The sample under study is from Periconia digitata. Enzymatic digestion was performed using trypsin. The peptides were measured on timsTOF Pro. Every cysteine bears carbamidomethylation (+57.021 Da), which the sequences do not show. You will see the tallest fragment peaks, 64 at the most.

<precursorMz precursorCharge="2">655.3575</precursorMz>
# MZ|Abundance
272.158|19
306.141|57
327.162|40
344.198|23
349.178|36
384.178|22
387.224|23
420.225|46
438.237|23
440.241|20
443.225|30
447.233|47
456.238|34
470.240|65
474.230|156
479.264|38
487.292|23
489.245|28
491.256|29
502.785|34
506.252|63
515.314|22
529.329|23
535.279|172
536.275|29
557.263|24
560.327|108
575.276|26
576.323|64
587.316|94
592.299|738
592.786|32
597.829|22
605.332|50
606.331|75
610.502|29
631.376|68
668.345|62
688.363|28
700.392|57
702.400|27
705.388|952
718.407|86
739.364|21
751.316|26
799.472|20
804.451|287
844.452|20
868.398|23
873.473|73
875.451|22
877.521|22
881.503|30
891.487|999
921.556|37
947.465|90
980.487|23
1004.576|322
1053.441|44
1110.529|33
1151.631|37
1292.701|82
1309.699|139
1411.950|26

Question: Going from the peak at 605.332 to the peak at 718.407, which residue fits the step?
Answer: Measured gap 113.075 versus residue mass 113.084: a match to leucine or isoleucine (L/I).

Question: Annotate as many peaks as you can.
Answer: 891.487: y9, 705.388: y7, 592.299: y6, 1004.576: y10, 804.451: y8, 535.279: y5, 1309.699: parent, 587.316: b6-H2O, 718.407: b7, 873.473: y9-H2O, 576.323: y11(2+), 506.252: b5, 306.141: b3, 700.392: b7-H2O, 605.332: b6, 1151.631: y11, 349.178: y3, 502.785: y10(2+), 688.363: y7-NH3, 575.276: y6-NH3, 344.198: y7-H2O(2+), 844.452: b9-H2O

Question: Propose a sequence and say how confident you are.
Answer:
1. SAFLSVLGSVSSR (prob. 99%)

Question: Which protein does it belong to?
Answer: acetylglutamate kinase (PDIGIT_LOCUS1406, A0A9W4U2T4), residues 55 to 67.

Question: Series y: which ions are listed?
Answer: y3, y5, y6, y7, y8, y9, y10 and y11.